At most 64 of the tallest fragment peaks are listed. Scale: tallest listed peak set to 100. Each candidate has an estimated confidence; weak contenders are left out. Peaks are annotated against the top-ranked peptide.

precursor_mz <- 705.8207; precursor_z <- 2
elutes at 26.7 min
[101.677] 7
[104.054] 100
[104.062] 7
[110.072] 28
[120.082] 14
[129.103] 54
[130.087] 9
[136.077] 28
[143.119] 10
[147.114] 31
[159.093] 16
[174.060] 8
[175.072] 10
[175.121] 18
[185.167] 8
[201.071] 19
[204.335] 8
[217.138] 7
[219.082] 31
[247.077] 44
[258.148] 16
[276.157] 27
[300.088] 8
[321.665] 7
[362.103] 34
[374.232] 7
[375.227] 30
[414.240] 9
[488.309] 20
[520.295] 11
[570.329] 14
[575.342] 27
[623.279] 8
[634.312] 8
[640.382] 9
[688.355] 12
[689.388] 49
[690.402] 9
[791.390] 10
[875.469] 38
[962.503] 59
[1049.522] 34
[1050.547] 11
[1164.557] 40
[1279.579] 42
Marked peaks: 147.114 = y1; 276.157 = y2; 375.227 = y3; 488.309 = y4; 575.342 = y5; 689.388 = y6; 875.469 = y7; 962.503 = y8; 1049.522 = y9; 1164.557 = y10; 1279.579 = y11; 247.077 = b2; 362.103 = b3; 129.103 = y1-H2O; 130.087 = y1-NH3; 258.148 = y2-H2O; 219.082 = a2; 175.072 = SS internal; 104.054 = imm M; 159.093 = imm W
Possible identities: {"MDDSSWNSIVEK": 0.99}
PTMs: none
Chemical formula: C59H91N15O23S
Monoisotopic mass: 1409.6133 Da
Share of listed intensity explained: 71%
Bond coverage: 11 of 11
Protein: NHLP leader peptide family natural product (C3Y92_09145, A0A4P6I0V1)
Measured neutral mass: 1409.627 Da

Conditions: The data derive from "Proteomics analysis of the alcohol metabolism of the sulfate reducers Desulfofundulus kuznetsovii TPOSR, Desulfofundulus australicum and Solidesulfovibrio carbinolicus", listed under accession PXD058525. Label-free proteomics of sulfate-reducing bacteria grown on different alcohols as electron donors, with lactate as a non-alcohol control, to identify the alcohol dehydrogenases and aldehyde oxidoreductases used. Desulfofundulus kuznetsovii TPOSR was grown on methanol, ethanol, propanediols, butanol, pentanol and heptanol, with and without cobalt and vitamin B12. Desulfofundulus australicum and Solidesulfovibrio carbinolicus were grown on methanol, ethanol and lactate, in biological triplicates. Sample details: material: cells; genotype: wild type; treatment: electron donor: ethanol; dose: 20 mM; medium: sulfate basal medium with cobalt and vitamin B12; time: mid-exponential phase. The peptides come from proteins digested with trypsin. Spectra from Orbitrap Exploris 480, fragmentation method HCD.